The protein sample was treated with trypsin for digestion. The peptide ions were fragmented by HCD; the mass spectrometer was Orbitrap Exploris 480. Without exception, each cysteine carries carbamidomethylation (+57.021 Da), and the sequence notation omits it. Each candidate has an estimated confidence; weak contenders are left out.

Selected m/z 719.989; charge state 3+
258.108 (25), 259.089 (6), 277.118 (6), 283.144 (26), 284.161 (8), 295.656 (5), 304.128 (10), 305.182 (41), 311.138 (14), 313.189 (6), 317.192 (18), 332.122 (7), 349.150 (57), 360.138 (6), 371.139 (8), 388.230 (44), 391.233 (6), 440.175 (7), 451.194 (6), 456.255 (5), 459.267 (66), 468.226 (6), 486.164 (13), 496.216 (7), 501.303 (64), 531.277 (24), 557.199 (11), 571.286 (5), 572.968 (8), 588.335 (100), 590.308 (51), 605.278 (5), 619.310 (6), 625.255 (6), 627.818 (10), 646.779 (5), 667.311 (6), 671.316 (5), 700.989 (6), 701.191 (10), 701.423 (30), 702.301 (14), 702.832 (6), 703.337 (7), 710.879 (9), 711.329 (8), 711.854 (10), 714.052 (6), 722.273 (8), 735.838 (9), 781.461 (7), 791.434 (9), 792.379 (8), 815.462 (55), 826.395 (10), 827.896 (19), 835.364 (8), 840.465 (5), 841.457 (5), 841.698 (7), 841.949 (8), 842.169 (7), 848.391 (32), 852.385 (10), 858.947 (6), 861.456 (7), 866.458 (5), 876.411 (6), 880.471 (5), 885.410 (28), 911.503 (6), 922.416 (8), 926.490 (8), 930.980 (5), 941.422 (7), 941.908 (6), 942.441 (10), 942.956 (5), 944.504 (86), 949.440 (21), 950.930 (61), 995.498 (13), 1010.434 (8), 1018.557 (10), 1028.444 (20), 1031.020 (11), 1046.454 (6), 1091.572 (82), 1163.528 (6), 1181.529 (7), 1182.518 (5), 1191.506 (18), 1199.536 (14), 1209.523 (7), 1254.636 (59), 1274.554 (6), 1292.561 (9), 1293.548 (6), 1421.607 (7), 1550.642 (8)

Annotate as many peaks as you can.
258.108 is b2 | 295.656 is y6²⁺ | 317.192 is y3 | 360.138 is internal TEE | 371.139 is b3-H2O | 388.230 is y4 | 456.255 is internal DALR | 459.267 is y5 | 486.164 is b4-H2O | 557.199 is b5-H2O | 590.308 is y6 | 646.779 is b11-H2O²⁺ | 735.838 is y13²⁺ | 792.379 is y14²⁺ | 827.896 is y15²⁺ | 848.391 is y8 | 876.411 is y16-H2O²⁺ | 885.410 is y16²⁺ | 941.422 is b8-H2O | 949.440 is y9 | 950.930 is y17²⁺ | 1028.444 is b9-H2O | 1046.454 is b9 | 1181.529 is y11-H2O | 1182.518 is y11-NH3 | 1191.506 is b10-H2O | 1199.536 is y11 | 1209.523 is b10 | 1292.561 is b11-H2O | 1293.548 is b11-NH3 | 1421.607 is b12-H2O | 1550.642 is b13-H2O

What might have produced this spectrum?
{"EQMDALRN(deam)SYTEEMAAAAR": "firm, 99%"}

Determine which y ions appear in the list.
y3, y4, y5, y6, y8, y9, y11, y13, y14, y15, y16 and y17.

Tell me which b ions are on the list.
b2, b9 and b10.

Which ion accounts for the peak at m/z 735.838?
The peak at m/z 735.838 is the ion y13²⁺, which here means the last 13 residues (RNSYTEEMAAAAR), charge 2+.